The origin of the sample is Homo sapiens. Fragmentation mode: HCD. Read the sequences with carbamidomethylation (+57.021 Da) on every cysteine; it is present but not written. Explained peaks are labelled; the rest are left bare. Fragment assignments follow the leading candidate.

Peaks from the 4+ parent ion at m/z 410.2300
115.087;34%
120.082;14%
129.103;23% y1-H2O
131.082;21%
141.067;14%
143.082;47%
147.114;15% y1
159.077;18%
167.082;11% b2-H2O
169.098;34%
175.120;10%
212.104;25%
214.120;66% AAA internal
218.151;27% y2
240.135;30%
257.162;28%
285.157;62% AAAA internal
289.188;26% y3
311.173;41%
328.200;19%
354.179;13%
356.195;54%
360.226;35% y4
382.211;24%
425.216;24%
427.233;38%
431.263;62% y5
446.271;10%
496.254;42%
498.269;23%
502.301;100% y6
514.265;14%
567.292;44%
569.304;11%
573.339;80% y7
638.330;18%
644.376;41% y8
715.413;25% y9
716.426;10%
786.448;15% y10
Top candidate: [+42.0106]-AAAAAAAAAAVAAAAAAAAAK, probability 99%
Elemental formula: C70H120N22O23; Calculated monoisotopic mass: 1636.8897 Da; Precursor mass error: +0.7 ppm; Matched intensity: 47%; Backbone bonds with an ion: 10 of 20